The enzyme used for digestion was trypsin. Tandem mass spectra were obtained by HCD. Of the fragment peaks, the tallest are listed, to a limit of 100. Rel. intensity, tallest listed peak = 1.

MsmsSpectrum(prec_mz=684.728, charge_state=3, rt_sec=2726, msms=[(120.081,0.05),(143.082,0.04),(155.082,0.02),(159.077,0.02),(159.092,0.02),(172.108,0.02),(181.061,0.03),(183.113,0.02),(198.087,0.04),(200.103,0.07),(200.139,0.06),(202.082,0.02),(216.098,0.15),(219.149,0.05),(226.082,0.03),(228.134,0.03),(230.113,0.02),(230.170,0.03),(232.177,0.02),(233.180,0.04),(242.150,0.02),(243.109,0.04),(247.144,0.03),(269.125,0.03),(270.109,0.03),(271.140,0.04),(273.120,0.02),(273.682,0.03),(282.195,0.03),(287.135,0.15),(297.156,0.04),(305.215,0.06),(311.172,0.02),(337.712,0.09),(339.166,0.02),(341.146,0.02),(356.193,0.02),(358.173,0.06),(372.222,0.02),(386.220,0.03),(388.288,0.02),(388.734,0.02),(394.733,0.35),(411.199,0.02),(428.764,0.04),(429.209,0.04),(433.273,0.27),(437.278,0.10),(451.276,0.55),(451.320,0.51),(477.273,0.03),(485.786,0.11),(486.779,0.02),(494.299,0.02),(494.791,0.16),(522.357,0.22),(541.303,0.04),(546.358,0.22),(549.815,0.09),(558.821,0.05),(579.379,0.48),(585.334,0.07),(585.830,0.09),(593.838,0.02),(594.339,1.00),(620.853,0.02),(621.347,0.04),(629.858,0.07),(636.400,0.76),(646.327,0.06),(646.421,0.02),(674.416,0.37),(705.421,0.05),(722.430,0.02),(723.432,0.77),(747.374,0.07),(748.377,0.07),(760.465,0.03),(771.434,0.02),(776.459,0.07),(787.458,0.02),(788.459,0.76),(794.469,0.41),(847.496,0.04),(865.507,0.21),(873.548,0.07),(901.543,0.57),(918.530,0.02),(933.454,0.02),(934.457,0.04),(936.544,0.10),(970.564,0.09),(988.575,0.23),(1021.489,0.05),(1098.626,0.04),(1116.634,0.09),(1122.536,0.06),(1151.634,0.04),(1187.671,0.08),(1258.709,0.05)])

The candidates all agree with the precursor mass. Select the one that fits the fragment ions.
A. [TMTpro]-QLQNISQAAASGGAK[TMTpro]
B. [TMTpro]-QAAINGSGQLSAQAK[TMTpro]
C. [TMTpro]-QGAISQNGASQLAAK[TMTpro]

(A)
Matches among the b and y ions: 18 for A, 3 for B and 4 for C.

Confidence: very high
Fragment annotation:
723.43	y5
788.46	b4
636.40	y4
901.54	b5
451.32	y1
579.38	y3
794.47	y6
674.42	b3
433.27	b1
988.58	b6
522.36	y2
546.36	b2
865.51	y7
287.14	int. SQA
216.10	int. SQ
936.54	y8
970.56	b6-H2O
1116.63	b7
1187.67	b8
200.10	int. QA
776.46	y6-H2O
873.55	a5
200.14	int. NI-CO
305.22	intact tag
358.17	int. SQAA
1258.71	b9
705.42	y5-H2O
143.08	int. AA
271.14	int. QAA
847.50	y7-H2O
243.11	int. QN
198.09	int. SQ-H2O
1151.63	y10
1098.63	b7-H2O
228.13	int. NI
269.13	int. SQA-H2O
760.47	a4
159.08	int. AS
388.73	y6-H2O(2+)
242.15	int. LQ
172.11	int. QA-CO
771.43	b4-NH3
202.08	int. SGG
273.12	int. ASGG
918.53	y8-H2O
646.42	a3
356.19	int. LQN
230.11	int. AAS